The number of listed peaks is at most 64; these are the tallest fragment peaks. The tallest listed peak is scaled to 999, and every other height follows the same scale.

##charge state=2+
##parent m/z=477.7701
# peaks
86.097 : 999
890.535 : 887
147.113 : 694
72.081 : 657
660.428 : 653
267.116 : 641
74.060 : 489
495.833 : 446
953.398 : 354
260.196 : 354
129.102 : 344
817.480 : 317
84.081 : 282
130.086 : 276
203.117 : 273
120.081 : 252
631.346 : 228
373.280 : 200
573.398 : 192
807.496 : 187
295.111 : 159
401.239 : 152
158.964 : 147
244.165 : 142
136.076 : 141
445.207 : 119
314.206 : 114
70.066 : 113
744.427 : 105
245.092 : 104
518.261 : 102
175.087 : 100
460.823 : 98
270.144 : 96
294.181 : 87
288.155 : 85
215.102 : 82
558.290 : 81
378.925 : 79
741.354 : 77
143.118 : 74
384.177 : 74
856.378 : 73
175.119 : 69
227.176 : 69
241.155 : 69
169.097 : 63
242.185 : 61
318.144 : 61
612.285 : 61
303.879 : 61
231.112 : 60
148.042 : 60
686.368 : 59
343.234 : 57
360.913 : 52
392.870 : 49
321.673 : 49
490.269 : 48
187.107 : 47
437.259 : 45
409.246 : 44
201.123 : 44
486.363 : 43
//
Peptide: M[Oxidation]FSSILLK
Confidence: 99%
Theoretical neutral mass: 953.5256 Da; Precursor mass error: +0.1 ppm; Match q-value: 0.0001; Protein: Radical SAM domain protein (NVIE_007540, A0A060HP57); Residues: 430-437; Taxon: Nitrososphaera viennensis; Measured neutral mass: 953.526 Da
Peak labels: [(84.08, "imm K-NH3"), (86.10, "imm L/I"), (120.08, "imm F"), (129.10, "y(1)-H2O"), (130.09, "y(1)-NH3"), (147.11, "y(1)"), (231.11, "b(2)-CH4SO"), (242.19, "y(2)-H2O"), (260.20, "y(2)"), (267.12, "a(2)"), (270.14, "int. SSI-H2O"), (288.16, "int. SSI"), (295.11, "b(2)"), (314.21, "int. SIL"), (318.14, "b(3)-CH4SO"), (373.28, "y(3)"), (401.24, "int. SSIL"), (486.36, "y(4)"), (518.26, "b(5)-CH4SO"), (573.40, "y(5)"), (631.35, "b(6)-CH4SO"), (660.43, "y(6)"), (744.43, "b(7)-CH4SO"), (807.50, "y(7)")]

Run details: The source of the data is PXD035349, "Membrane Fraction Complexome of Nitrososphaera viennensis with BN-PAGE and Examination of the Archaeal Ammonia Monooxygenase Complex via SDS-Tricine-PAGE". Source organism: Nitrososphaera viennensis EN76. The study characterises the membrane protein complexes of the ammonia-oxidizing archaeon Nitrososphaera viennensis to determine the subunit composition of the ammonia monooxygenase (AMO) complex. Membrane proteins from bioreactor-grown cells were separated by blue native PAGE, and gel bands were analysed by proteomics. The main AMO band was further resolved by SDS-Tricine-PAGE, and an AmoC band was digested with trypsin, chymotrypsin or GluC to distinguish AmoC homologs. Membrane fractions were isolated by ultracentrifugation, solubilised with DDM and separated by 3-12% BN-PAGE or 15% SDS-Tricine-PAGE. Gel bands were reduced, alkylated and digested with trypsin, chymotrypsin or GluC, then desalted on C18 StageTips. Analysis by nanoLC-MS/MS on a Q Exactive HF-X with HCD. The sample: strain: EN76; material: membrane fraction; medium: freshwater medium with ammonium chloride and pyruvate; setting: continuous bioreactor culture; extract: n-dodecyl-beta-D-maltoside solubilised membrane proteins, gel bands. The protease used was trypsin. Where isotope peaks gave a fragment's charge, it was converted to its singly charged m/z.